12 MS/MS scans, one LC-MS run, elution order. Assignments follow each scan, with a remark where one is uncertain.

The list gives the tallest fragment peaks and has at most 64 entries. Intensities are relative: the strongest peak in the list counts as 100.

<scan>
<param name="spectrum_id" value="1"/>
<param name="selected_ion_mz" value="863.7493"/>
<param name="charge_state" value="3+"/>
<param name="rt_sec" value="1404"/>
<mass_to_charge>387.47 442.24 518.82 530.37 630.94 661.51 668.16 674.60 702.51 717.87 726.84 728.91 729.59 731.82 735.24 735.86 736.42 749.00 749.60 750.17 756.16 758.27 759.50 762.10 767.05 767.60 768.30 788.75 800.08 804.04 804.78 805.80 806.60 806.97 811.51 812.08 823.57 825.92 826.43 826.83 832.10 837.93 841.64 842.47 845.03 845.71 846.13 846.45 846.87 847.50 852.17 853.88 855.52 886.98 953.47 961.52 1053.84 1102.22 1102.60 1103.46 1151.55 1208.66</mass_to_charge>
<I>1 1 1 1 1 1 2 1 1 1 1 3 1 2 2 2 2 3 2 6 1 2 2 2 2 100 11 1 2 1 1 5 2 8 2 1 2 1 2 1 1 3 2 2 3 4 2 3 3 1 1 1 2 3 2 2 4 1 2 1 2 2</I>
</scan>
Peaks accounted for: {"y19^2": 961.52, "y21^2 +PS": 1053.84, "y23^3 +PP": 767.60, "b7": 668.16, "b9 +SS": 842.47}
Best match: SSDPPPSSSSSSSGNVVHHVKPAGER - low, 60%

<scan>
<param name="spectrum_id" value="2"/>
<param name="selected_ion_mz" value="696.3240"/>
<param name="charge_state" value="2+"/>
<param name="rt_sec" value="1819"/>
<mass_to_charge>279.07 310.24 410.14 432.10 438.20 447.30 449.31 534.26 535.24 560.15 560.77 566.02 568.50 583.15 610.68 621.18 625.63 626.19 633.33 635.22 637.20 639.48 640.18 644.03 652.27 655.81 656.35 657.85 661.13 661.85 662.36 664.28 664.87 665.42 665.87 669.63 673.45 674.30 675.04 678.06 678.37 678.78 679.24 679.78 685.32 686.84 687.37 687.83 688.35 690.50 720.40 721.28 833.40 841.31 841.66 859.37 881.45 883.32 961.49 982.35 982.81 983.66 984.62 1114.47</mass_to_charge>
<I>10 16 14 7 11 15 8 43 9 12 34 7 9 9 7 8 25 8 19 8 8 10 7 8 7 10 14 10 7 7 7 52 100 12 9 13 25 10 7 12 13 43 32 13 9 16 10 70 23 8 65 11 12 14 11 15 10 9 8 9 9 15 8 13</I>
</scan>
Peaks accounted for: {"y2 +YK": 310.24, "y3 +K": 438.20, "y8": 881.45, "y9 +T": 982.35, "b2 +M[Oxidation]M": 279.07, "b3 +M": 410.14, "y6-17": 720.40, "b6-18": 637.20, "precursor-18^2": 687.37, "y6-17 isotope": 721.28}
Best match: M[Oxidation]MMTSGEAVKYK - medium, 65%; else MM[Oxidation]MTSGEAVKYK - very low, 10%; else MMM[Oxidation]TSGEAVKYK - very low, 10%

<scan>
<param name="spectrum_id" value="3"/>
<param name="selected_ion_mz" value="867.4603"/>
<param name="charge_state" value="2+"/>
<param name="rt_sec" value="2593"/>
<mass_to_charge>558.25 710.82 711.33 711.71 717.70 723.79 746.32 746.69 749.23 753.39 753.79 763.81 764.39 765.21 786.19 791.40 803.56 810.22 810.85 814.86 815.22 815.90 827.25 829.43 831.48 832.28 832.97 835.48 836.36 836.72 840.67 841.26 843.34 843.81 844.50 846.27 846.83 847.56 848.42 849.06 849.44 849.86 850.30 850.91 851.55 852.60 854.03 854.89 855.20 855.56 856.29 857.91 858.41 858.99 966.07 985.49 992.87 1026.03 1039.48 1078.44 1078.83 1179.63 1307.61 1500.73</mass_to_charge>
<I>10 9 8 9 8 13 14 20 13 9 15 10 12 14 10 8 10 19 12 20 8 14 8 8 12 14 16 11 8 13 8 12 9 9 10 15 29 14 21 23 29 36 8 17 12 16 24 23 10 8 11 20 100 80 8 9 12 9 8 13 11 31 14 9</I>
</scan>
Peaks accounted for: {"y6": 764.39, "y9 +SQV": 1078.44, "y10 +T": 1179.63, "y11 +Q": 1307.61, "y13^2 +AL": 746.69, "b13": 1500.73, "precursor-18^2": 858.41}
Best match: ELALQTSQVC[Carbamidomethyl]KELSK - high, 99%
Precursor mass error: +1.8 ppm
Share of listed intensity explained: 19%
Bond coverage: 6 of 14

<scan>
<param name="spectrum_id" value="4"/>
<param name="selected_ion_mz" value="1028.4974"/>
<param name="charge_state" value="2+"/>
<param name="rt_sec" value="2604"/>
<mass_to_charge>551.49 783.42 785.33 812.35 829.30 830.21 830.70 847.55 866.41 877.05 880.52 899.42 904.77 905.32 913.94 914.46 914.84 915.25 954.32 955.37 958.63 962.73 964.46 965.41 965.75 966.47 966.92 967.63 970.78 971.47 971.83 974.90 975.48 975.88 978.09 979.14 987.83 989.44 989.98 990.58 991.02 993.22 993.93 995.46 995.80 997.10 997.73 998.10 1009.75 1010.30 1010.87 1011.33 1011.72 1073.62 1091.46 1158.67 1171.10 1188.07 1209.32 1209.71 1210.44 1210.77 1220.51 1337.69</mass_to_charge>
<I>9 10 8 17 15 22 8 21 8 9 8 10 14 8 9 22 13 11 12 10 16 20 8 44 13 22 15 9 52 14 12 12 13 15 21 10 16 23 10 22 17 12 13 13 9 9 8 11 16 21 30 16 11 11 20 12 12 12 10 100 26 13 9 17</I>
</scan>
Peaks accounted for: {"y4": 551.49, "y8": 965.41, "y10 +PM[Oxidation]": 1209.71, "y12 +GA": 1337.69, "b8": 847.55, "b10 +PM[Oxidation]": 1091.46, "b10-18": 1073.62}
Best match: VLQTYNGAPM[Oxidation]PSTEQTFR - fairly high, 90%
Precursor mass error: +3.5 ppm
Share of listed intensity explained: 21%
Bond coverage: 4 of 17

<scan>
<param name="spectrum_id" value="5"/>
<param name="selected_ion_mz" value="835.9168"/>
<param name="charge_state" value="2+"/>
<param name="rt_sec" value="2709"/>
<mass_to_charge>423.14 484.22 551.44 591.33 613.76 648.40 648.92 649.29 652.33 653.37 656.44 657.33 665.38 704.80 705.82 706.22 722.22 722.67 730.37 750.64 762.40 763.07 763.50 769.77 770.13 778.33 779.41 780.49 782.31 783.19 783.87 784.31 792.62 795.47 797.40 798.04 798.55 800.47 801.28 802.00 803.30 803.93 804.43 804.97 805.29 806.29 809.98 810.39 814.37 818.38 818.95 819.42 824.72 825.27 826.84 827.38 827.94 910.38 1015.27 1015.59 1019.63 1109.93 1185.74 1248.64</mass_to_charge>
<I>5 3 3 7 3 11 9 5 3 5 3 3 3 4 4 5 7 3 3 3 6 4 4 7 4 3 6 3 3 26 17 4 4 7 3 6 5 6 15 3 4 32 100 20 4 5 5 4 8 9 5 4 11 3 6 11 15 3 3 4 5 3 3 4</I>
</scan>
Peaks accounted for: {"y3 +FEK": 423.14, "y6 +GGD": 652.33, "b4": 484.22, "b6 +FM[Oxidation]": 778.33, "b8 +IQ": 1019.63, "b11 +GGD": 1248.64, "y7-18": 762.40}
Best match: VIRDFM[Oxidation]IQGGDFEK - fairly high, 90%
Precursor mass error: +3.4 ppm
Share of listed intensity explained: 6%
Bond coverage: 4 of 13

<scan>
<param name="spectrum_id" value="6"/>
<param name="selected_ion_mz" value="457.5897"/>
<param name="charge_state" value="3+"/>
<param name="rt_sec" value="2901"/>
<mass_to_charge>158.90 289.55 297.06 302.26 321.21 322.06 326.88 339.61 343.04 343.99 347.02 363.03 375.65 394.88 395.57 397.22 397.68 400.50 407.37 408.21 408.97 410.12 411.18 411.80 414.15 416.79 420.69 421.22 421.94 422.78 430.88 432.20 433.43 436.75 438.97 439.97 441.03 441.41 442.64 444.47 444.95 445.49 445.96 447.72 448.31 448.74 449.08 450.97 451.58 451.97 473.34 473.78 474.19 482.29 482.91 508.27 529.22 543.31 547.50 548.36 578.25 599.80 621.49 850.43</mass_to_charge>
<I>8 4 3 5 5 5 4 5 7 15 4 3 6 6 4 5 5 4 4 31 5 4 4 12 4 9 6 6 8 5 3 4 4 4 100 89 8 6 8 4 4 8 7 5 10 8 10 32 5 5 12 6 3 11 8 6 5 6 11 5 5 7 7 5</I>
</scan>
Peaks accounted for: {"y3 +SSK": 321.21, "y4 +S": 408.21, "y6 +GI": 578.25, "b4": 407.37, "b5 +T": 508.27, "b6 +L": 621.49, "b9 +GDG": 850.43, "b10^2 +I": 482.29, "b9-18^2": 416.79, "b10-18^2": 473.34}
Best match: LPPVTLGDGISSSK - fairly high, 90%
Precursor mass error: +1.4 ppm
Share of listed intensity explained: 15%
Bond coverage: 7 of 13

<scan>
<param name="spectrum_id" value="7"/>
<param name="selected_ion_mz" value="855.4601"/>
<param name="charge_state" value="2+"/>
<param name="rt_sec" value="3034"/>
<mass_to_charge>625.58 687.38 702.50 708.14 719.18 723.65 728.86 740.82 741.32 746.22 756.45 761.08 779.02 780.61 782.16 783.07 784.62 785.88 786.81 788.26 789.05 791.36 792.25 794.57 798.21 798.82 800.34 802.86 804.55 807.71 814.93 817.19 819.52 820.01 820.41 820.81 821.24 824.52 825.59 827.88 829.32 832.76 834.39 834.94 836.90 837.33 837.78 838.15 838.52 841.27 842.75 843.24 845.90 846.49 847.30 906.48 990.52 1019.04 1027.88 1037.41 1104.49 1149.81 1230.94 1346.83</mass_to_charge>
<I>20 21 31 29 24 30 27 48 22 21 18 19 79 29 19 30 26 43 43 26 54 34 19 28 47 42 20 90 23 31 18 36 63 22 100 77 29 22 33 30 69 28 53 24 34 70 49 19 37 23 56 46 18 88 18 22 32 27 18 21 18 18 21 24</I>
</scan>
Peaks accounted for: {"y7": 804.55, "y9 +AD": 990.52, "b7": 791.36, "b8 +D": 906.48, "b6-18": 702.50, "y12 or b12-18": 1346.83, "precursor-18^2": 846.49, "b7 isotope": 792.25}
Best match: HLLDKIADLESEAQK - fairly high, 90%
Precursor mass error: +3.6 ppm
Share of listed intensity explained: 12%
Bond coverage: 3 of 14

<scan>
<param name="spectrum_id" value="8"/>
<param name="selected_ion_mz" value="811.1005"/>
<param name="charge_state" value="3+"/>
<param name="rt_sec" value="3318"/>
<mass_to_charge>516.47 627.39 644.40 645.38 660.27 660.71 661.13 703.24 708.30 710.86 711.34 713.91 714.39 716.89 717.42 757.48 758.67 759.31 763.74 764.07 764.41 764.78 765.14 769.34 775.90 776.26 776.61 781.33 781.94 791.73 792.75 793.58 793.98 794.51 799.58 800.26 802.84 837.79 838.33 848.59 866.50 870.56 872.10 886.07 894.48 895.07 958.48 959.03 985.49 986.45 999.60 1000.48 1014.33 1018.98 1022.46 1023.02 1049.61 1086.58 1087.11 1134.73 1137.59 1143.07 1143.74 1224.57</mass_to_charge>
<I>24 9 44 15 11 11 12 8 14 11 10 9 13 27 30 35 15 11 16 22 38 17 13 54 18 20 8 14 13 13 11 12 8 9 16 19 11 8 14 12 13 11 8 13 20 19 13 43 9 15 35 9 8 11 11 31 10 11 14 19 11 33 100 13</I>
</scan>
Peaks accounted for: {"y4": 516.47, "y5 +Q": 644.40, "y6 +L": 757.48, "y7 +L": 870.56, "y8 +E": 999.60, "b12^2": 660.27, "b13^2 +I": 716.89, "b14^2 +E": 781.33, "b16^2 +LL": 894.48, "b17^2 +Q": 958.48, "b18^2 +Q": 1022.46, "b20^2 +QI": 1143.07, "y5-17": 627.39, "b19^2 or y19-18^2": 1086.58, "y5 isotope": 645.38, "y6 isotope": 758.67, "y8 isotope": 1000.48}
Best match: LQDAKQSEAYANIELLQQQIK - high, 99%
Precursor mass error: +1.7 ppm
Share of listed intensity explained: 29%
Bond coverage: 8 of 20

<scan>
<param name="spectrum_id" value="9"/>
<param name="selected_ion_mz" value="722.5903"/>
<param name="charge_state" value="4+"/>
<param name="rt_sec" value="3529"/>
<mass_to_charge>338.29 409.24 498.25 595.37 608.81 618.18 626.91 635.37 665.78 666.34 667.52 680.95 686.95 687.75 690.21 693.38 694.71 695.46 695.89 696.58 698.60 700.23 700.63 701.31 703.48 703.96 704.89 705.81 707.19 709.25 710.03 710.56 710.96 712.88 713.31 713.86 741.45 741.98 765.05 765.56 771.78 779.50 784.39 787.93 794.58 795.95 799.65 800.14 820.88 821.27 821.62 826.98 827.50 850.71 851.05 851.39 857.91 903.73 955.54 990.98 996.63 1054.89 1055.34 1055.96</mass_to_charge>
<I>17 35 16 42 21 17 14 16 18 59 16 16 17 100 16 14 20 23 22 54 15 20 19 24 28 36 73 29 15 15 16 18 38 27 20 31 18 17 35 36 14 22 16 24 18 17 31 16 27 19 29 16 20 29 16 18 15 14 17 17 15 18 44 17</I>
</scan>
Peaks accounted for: {"y2 +YR": 338.29, "y3 +A": 409.24, "y5 +SV": 595.37, "y6 +A": 666.34, "y7 +I": 779.50, "y13^2": 704.89, "y15^2 +PF": 826.98, "b19^2": 1055.34, "b19^3": 703.96, "b21^3 +IA": 765.05, "y6 isotope": 667.52}
Best match: DGKKETFDEANPFANEGEEIASVAYR - fairly high, 90%
Precursor mass error: +0.4 ppm
Share of listed intensity explained: 25%
Bond coverage: 7 of 25

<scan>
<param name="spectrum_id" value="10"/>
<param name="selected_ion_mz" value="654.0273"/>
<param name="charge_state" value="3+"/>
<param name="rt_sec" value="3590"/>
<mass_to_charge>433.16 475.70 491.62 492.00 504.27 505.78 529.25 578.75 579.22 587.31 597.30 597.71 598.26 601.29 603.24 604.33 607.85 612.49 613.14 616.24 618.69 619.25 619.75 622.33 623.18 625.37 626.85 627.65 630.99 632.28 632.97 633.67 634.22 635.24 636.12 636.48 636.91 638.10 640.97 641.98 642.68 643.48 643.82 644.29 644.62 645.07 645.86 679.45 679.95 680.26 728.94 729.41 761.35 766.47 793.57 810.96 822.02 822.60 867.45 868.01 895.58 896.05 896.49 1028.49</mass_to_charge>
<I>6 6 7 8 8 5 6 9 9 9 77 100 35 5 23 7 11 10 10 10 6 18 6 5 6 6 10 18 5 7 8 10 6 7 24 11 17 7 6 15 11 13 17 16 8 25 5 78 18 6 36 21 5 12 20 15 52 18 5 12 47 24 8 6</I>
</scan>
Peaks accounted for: {"y9^2": 492.00, "y12^2 +YPD": 679.45, "y13^2 +V": 728.94, "y14^2 +E": 793.57, "y15^2 +G": 822.02, "y16^2 +F": 895.58, "b5": 504.27, "b6 +V": 603.24, "b7 +Y": 766.47, "y8-18": 867.45, "y11^2 or y16^3": 597.71, "b6 isotope": 604.33}
Best match: AVFGEVYPDPVRVVSIGR - fairly high, 90%
Precursor mass error: +1.2 ppm
Share of listed intensity explained: 38%
Bond coverage: 7 of 17

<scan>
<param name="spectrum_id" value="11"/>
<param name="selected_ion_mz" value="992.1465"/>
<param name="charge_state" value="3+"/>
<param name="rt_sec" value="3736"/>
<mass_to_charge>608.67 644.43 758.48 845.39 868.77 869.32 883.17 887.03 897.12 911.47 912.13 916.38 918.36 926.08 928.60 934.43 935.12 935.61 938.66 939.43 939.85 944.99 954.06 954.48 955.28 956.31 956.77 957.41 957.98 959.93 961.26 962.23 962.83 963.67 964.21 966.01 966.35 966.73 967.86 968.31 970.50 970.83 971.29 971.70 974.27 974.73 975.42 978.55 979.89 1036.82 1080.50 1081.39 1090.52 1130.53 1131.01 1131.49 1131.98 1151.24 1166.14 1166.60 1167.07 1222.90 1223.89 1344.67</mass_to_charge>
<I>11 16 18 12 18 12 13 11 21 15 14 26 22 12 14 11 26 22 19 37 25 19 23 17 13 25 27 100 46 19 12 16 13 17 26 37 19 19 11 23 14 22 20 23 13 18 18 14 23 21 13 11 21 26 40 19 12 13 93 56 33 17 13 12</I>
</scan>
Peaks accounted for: {"y13^2": 758.48, "y17^2": 1036.82, "y19^2 +TS": 1131.01, "y20^2 +A": 1166.14, "y21^2 +I": 1222.90, "b7": 644.43, "b18^2": 928.60, "b13 or y23^2": 1344.67}
Best match: TAGGPFIATSYDYDAPLDEYGLERQPK - fairly high, 90%
Precursor mass error: +4.9 ppm
Share of listed intensity explained: 16%
Bond coverage: 6 of 26

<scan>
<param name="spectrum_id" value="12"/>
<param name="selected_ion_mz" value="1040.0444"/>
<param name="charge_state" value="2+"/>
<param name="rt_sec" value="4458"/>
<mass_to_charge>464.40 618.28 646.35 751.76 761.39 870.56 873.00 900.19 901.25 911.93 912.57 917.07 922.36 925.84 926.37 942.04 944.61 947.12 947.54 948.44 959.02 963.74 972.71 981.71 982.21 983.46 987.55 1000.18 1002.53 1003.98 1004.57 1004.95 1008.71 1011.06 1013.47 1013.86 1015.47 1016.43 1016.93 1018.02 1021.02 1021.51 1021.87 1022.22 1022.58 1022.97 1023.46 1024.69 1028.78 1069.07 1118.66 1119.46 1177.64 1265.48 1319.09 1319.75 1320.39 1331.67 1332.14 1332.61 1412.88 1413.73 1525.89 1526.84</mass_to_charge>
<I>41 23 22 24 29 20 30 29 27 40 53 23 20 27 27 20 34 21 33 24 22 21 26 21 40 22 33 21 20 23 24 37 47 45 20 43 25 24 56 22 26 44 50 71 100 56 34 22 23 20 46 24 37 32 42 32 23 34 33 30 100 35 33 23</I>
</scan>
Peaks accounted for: {"y6": 646.35, "y7 +D": 761.39, "y10 +DEI": 1118.66, "y11 +F": 1265.48, "y12 +F": 1412.88, "y13 +I": 1525.89, "y17^2": 947.54, "y18^2 +N": 1004.95, "y10 isotope": 1119.46, "y12 isotope": 1413.73, "y13 isotope": 1526.84}
Best match: ANAPSIIFFDEIDSLASIR - high, 99%
Precursor mass error: +2.8 ppm
Share of listed intensity explained: 19%
Bond coverage: 8 of 18

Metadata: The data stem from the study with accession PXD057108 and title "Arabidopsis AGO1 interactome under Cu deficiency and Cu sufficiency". The sample under study is from Arabidopsis thaliana. The sample: strain: Col-0; material: seedlings; time: 12 days growth; extract: Strep-Tactin affinity purification of TST-AGO1 complexes. Proteolytic enzyme: trypsin. Instrument and fragmentation method: Orbitrap Fusion, CID. MS2 resolution: low (0.5 m/z tolerance).